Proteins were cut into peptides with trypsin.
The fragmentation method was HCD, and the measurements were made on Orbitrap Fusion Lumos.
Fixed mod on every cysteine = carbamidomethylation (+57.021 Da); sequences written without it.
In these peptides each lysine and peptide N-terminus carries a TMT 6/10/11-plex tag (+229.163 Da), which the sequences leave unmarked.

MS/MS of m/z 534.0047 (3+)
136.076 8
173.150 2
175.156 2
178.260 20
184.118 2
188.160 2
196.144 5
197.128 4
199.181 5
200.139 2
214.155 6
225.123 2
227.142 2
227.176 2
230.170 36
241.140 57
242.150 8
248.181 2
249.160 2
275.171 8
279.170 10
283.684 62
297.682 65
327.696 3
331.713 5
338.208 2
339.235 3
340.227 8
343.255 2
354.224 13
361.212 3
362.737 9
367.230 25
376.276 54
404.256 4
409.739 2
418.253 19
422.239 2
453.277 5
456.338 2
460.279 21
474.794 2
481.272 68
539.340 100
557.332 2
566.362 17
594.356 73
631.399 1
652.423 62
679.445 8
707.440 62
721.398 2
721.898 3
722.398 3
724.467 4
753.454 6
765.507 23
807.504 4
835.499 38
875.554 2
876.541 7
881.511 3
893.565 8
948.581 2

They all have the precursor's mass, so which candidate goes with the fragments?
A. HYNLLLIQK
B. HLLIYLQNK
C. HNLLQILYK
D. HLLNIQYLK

C, peptide HNLLQILYK.

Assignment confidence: 0.99
What each peak is: 136.076 imm(Y), 184.118 b(1)++, 199.181 internal LL-CO, 214.155 internal LQ-CO, 227.176 internal LL, 230.170 cleaved tag, 241.140 b(2)++, 242.150 internal LQ, 297.682 b(3)++, 339.235 a(1)+, 354.224 b(4)++, 367.230 b(1)+, 376.276 y(1)+, 409.739 b(5)-NH3++, 418.253 b(5)++, 453.277 a(2)+, 474.794 b(6)++, 481.272 b(2)+, 539.340 y(2)+, 566.362 a(3)+, 594.356 b(3)+, 652.423 y(3)+, 679.445 a(4)+, 707.440 b(4)+, 765.507 y(4)+, 807.504 a(5)+, 835.499 b(5)+, 876.541 y(5)-NH3+, 893.565 y(5)+, 948.581 b(6)+